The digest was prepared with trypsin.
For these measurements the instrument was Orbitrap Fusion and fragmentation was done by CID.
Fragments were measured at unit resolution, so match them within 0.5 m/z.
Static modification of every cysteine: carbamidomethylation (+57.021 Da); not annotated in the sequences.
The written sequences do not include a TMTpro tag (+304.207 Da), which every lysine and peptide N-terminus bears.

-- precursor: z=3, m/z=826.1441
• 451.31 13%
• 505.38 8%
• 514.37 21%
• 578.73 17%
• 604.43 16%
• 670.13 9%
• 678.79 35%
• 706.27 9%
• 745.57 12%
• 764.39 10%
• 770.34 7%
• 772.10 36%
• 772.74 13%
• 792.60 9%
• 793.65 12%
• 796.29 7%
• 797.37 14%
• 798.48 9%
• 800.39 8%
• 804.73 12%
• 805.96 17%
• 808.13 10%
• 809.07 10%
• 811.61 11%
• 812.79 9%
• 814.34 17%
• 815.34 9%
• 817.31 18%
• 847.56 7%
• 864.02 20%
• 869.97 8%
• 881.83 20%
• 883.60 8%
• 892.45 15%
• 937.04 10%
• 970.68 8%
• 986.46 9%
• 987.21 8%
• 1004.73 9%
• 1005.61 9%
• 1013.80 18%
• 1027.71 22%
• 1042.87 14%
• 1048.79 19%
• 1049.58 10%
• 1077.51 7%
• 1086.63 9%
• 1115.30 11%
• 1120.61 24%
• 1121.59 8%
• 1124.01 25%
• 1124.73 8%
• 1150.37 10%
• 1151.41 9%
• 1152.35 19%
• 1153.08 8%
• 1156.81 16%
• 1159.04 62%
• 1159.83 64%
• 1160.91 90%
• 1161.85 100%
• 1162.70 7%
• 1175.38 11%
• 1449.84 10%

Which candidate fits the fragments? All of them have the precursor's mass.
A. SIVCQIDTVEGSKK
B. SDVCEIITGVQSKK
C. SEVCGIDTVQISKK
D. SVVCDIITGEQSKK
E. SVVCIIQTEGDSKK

Final answer: A, SIVCQIDTVEGSKK.

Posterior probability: 0.99
Peak identities: 451.31: y1, 505.38: b2, 514.37: y4++, 604.43: b3, 678.79: y7++, 764.39: b4, 797.37: b12++, 883.60: y2, 892.45: b5, 937.04: y11++, 970.68: y3, 986.46: y12++, 1004.73: b13-H2O++, 1005.61: b6, 1013.80: b13++, 1027.71: y4, 1120.61: b7, 1121.59: b7 M+1, 1156.81: y5, 1449.84: b10